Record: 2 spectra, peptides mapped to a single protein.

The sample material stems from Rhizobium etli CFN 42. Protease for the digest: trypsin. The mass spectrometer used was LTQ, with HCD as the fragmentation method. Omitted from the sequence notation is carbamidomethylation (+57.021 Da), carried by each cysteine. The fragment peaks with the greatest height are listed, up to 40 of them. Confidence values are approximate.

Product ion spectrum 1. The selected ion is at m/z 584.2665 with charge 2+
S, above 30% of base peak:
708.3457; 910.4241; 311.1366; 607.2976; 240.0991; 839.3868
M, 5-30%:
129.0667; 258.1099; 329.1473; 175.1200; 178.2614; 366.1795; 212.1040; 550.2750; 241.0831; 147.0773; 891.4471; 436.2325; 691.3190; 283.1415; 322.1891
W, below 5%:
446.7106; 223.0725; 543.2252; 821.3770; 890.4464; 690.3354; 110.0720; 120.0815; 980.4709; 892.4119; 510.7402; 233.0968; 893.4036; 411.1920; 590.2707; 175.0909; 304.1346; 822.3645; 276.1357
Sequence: EQAMTGNNFR - 0.99
Peak identities:
  120.08 immonium F
  175.12 y1+
  233.10 MT internal
  240.10 b2-H2O+
  241.08 b2-NH3+
  258.11 b2+
  304.13 AMT internal
  311.14 b3-H2O+
  322.19 y2+
  329.15 b3+
  411.19 y7-H2O++
  436.23 y3+
  446.71 y8-H2O++
  510.74 y9-H2O++
  543.23 b5-H2O+
  550.28 y4+
  590.27 y5-NH3+
  607.30 y5+
  690.34 y6-H2O+
  691.32 y6-NH3+
  708.35 y6+
  821.38 y7-H2O+
  822.36 y7-NH3+
  839.39 y7+
  892.41 y8-H2O+
  893.40 y8-NH3+
  910.42 y8+

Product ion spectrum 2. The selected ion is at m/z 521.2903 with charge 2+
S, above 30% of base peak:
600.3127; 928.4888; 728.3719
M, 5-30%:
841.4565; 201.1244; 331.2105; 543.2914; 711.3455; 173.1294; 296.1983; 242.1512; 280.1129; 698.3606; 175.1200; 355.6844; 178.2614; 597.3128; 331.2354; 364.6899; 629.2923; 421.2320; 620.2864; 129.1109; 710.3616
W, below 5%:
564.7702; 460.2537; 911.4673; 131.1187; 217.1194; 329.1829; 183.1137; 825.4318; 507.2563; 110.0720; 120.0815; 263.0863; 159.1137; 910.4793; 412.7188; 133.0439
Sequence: ISLQGPDGVR - 0.99
Peak identities:
  173.13 a2+
  175.12 y1+
  183.11 b2-H2O+
  201.12 b2+
  242.15 LQ internal
  296.20 b3-H2O+
  329.18 SLQ internal
  331.21 y3+
  355.68 y7-H2O++
  364.69 y7++
  412.72 y8-NH3++
  421.23 y8++
  543.29 y5+
  600.31 y6+
  710.36 y7-H2O+
  711.35 y7-NH3+
  728.37 y7+
  841.46 y8+
  910.48 y9-H2O+
  911.47 y9-NH3+
  928.49 y9+

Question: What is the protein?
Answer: Blue-light-activated histidine kinase (cheRf, Q2JZL7).

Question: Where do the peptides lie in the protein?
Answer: EQAMTGNNFR (1024-1033), ISLQGPDGVR (1196-1205).

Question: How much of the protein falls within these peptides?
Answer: Covered: 20 of 1324 residues = 2%.